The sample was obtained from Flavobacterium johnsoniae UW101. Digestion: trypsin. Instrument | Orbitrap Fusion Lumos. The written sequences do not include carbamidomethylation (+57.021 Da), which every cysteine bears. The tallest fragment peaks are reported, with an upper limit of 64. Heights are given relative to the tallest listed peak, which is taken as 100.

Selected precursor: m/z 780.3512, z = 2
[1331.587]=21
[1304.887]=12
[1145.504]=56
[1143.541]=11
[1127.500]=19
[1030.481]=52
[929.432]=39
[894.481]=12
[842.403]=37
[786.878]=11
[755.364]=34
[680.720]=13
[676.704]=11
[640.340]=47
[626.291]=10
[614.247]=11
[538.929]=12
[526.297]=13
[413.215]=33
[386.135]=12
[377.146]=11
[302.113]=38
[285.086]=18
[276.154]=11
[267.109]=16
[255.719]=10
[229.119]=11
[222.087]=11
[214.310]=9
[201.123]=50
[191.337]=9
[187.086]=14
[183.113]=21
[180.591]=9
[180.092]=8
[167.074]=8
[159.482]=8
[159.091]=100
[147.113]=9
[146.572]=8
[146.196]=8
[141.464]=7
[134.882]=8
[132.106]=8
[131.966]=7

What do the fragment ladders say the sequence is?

For the precursor at m/z 780.3512 in charge state 2+, the neutral mass is 1558.688 Da.

The y ladder begins at 19.018 (water plus a proton) and is read from the C-terminus:
y1 147.113: +128.095 = K
y2 276.154: +129.041 = E
y3 413.215: +137.061 = H
y4 526.297: +113.082 = L/I
y5 640.340: +114.043 = N
y6 755.364: +115.024 = possibly D
y7 842.403: +87.039 = S
y8 929.432: +87.029 = S
y9 1030.481: +101.049 = T
y10 1145.504: +115.023 = D
y11 1331.587: +186.083 = W
Subtracting the last y ion from MH+: 228.11 = a gap consistent with D + L/I, or E + V, or M + P

What the steps support is [gap 228.11]WDTSS[gap 115.024]NLHEK; they leave the rest open. Each L may be isoleucine.

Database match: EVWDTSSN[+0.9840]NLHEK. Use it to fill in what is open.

EV accounts for the 228.11 gap (calc. 228.111).
N[+0.9840] accounts for the 115.024 gap (calc. 115.027).
Calculated mass 1558.690 Da; observed 1558.688 Da.

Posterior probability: 90%
Not ruled out: EVWDTSSNN[+0.9840]LHEK, 5%
Peak labels, taking the likeliest candidate:
mz,ion
147.11,y1+
159.09,imm W
201.12,a2+
229.12,b2+
267.11,internal HE
276.15,y2+
302.11,internal WD
413.22,y3+
526.30,y4+
640.34,y5+
755.36,y6+
842.40,y7+
929.43,y8+
1030.48,y9+
1127.50,y10-H2O+
1145.50,y10+
1331.59,y11+